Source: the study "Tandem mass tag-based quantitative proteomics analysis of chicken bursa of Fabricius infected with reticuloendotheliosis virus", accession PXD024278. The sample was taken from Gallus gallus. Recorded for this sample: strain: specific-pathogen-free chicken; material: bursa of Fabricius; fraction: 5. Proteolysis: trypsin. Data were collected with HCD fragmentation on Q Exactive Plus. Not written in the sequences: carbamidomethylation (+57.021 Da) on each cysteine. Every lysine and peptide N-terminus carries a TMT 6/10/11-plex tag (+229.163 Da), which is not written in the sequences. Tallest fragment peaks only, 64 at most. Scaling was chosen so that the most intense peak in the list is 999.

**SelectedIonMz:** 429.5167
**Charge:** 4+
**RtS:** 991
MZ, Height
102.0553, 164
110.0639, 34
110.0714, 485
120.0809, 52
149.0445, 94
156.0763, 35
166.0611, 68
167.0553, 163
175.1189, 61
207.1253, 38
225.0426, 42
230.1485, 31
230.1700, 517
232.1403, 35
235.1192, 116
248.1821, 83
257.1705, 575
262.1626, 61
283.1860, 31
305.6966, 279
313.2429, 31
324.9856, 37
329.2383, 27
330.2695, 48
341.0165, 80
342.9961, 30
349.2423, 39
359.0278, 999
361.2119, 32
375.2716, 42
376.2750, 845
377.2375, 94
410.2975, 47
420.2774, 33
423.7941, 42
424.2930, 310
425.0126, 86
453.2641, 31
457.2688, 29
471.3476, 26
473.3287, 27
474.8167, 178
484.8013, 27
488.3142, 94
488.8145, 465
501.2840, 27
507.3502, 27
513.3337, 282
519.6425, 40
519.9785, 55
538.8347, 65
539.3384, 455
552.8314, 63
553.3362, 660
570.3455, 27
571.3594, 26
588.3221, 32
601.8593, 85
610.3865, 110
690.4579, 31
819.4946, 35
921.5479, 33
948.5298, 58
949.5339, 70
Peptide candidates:
#1 FLKEEPHK	0.99
Chemical formula: C72[13C]12H134N15[15N]3O19
Bond coverage: 6 of 7
Protein match: KIAA1217 (KIAA1217, A0A8V0XQ45)
Residues: 782-789
Taxon: Gallus gallus
Observed mass: 1714.038 Da
Matched peaks: immonium E at 102.0553; immonium H at 110.0714; immonium F at 120.0809; int(PH-28) at 207.1253; intact tag at 230.1700; int(PH) at 235.1192; y2^2 at 257.1705; y3^2 at 305.6966; a1 at 349.2423; y4-18^2 at 361.2119; y1 at 376.2750; b1 at 377.2375; b3^2 at 424.2930; precursor-18^4 at 425.0126; int(LK) at 471.3476; b4^2 at 488.8145; y2 at 513.3337; b5^2 at 553.3362; b6^2 at 601.8593; y3 at 610.3865